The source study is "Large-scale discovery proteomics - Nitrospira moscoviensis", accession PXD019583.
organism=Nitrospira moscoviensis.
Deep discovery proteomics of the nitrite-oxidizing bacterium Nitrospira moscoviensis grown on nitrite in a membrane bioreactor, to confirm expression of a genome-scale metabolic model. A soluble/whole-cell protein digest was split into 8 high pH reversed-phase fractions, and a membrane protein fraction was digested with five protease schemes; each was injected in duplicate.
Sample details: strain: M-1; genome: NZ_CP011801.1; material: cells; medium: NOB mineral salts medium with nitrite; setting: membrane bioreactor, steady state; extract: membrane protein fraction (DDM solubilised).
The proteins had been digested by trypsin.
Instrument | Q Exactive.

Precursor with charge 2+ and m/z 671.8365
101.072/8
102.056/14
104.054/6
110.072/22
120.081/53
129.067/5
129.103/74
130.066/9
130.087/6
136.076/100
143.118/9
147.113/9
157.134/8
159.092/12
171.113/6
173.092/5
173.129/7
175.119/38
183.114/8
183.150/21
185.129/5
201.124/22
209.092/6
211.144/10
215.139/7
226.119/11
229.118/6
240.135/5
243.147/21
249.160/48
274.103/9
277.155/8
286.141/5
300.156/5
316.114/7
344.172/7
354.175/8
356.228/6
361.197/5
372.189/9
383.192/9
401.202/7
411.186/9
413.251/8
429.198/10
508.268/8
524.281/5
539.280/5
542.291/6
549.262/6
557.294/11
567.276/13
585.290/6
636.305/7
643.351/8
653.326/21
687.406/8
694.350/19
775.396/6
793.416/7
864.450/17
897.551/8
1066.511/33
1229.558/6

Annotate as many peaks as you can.
175.12 (y1+ +R), 361.20 (y2+ +W), 508.27 (y3+ +F), 694.35 (y4+ +W), 793.42 (y5+ +V), 864.45 (y6+ +A), 1066.51 (y8+ +SD), 277.16 (b2+ +LY), 344.17 (y2-NH3+), 249.16 (a2+), 143.12 (AV-CO internal), 171.11 (AV internal), 274.10 (SDA internal), 286.14 (DAV internal), 120.08 (immonium F), 136.08 (immonium Y), 159.09 (immonium W)

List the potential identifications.
LYSDAVWFWR
ID confidence: almost certain

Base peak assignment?
It is immonium Y at m/z 136.076: the immonium ion of tyrosine.